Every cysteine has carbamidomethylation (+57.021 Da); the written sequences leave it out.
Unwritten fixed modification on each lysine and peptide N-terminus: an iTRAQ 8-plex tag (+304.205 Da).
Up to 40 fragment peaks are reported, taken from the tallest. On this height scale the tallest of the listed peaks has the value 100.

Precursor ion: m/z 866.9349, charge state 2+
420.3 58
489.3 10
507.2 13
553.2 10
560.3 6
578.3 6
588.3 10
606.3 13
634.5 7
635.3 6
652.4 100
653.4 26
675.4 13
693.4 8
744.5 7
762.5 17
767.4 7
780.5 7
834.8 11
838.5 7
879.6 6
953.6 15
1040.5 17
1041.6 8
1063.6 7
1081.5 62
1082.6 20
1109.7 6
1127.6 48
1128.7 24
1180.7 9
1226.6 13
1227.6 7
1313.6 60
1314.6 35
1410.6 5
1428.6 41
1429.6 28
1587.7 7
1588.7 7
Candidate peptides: {"DSVSSVSDVSQYR": "99%"}
Molecular formula: C65[13C]7H117N20[15N]O28
Error: -1.7 ppm
Annotated peaks: y4 (553.2), y5 (652.4), y6 (767.4), y8 (953.6), y9 (1040.5), y10 (1127.6), y11 (1226.6), y12 (1313.6), b1 (420.3), b2 (507.2), b3 (606.3), b4 (693.4), b5 (780.5), b6 (879.6), b8 (1081.5), b9 (1180.7), b2-H2O (489.3), b3-H2O (588.3), b4-H2O (675.4), b5-H2O (762.5), b8-H2O (1063.6), a3 (578.3), y5 isotope (653.4), y9 isotope (1041.6), b8 isotope (1082.6), y10 isotope (1128.7), y11 isotope (1227.6), y12 isotope (1314.6)

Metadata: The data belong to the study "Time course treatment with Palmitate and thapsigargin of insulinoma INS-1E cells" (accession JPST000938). Taxonomy: Rattus rattus. Conditions of this sample: material: INS-1E insulinoma cells; strain: INS-1E. The proteins underwent trypsin digestion. Peptides were fragmented with CID and the spectra were recorded on LTQ Orbitrap Velos. Fragment masses are of low resolution, good to about 0.5 m/z.